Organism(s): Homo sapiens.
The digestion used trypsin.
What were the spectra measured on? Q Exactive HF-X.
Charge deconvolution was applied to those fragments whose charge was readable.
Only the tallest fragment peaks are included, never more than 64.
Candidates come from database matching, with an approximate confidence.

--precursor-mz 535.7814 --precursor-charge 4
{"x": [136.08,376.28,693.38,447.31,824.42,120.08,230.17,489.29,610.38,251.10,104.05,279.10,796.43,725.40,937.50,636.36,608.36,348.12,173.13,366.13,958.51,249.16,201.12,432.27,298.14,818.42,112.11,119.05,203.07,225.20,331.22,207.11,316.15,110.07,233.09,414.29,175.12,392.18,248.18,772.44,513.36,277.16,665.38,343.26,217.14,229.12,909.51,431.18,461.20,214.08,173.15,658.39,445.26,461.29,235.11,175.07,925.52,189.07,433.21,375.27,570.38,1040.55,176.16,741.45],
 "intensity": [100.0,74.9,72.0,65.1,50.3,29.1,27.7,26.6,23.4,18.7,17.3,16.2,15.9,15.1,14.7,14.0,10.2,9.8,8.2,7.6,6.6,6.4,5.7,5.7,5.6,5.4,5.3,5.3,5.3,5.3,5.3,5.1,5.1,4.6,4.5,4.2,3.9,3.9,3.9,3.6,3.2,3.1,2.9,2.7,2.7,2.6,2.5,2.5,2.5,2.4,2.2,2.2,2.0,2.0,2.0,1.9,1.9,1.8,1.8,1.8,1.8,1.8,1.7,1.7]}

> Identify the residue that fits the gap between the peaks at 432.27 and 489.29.
The match is glycine (G): gap 57.02, residue mass 57.02.

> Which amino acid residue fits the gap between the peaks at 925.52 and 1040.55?
Delta = 115.03; match: aspartate (D) (residue mass 115.03).

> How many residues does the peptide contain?
Residue count: 15.

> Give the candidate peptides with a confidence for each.
(tmt)-TTGFGMIYDSLDYAK(tmt)
Confidence: 99%

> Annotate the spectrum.
y1+ = 376.28, y2+ = 447.31, y3+ = 610.38, y4+ = 725.40, y6+ = 925.52, y7+ = 1040.55, b1+ = 331.22, b2+ = 432.27, b3+ = 489.29, b4+ = 636.36, b5+ = 693.38, b6+ = 824.42, b7+ = 937.50, a3+ = 461.29, a4+ = 608.36, a5+ = 665.38, a6+ = 796.43, a7+ = 909.51, int(SL-CO) = 173.13, int(DS-CO) = 175.07, int(GM) = 189.07, int(SL) = 201.12, int(DS) = 203.07, int(YA-CO) = 207.11, int(LD) = 229.12, int(YA) = 235.11, int(IY-CO) = 249.16, int(YD-CO) = 251.10, int(IY) = 277.16, int(YD) = 279.10, int(DSL-H2O) = 298.14, int(DSL) = 316.15, int(YDS-H2O) = 348.12, int(YDS) = 366.13, int(IYD) = 392.18, int(DSLD) = 431.18, imm(M) = 104.05, imm(F) = 120.08, imm(Y) = 136.08, whole tag = 230.17

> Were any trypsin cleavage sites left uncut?
Zero.

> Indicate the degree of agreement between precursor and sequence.
The error is 0.0 ppm relative to the theoretical m/z of 535.7814.

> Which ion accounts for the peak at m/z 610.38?
The signal at m/z 610.38 is annotated y3+: the last 3 residues (YAK), charge 1+.

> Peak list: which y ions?
y1, y2, y3, y4, y6 and y7.